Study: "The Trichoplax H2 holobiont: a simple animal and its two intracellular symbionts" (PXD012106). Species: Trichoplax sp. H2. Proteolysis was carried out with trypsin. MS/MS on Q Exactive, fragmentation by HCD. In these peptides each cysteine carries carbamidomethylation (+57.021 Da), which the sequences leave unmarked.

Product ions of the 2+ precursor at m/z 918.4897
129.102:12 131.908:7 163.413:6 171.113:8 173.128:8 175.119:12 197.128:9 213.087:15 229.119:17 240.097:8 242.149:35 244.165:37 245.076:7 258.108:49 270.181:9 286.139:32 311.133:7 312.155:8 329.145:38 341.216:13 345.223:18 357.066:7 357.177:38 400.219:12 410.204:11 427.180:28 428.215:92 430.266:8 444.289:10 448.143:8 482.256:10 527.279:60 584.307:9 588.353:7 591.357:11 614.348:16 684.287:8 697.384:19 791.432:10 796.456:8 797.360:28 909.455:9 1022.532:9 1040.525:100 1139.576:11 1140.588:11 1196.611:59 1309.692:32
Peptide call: VADAAVIGVPDVDAGELPK
Confidence: 0.99
Also possible: none found
Modifications: none | Error: -1.5 ppm | Bonds covered: 10 of 18 | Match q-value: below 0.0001 | Protein match: Luciferin 4-monooxygenase (TRIADDRAFT_56202, B3RXG7) | Protein positions: 447-465
Fragment matches: 129.102: y1-H2O | 171.113: b2 | 197.128: internal-VP | 213.087: internal-PD | 242.149: internal-AAV | 244.165: y2 | 258.108: internal-ADA | 270.181: internal-VIG | 286.139: b3 | 312.155: internal-VPD | 329.145: internal-ADAA | 341.216: internal-AVIG | 357.177: b4 | 400.219: a5 | 410.204: b5-H2O | 427.180: internal-PDVD | 428.215: b5 | 527.279: b6 | 614.348: y6 | 697.384: b8 | 796.456: b9 | 1040.525: y10 | 1139.576: y11 | 1140.588: y11+i | 1196.611: y12 | 1309.692: y13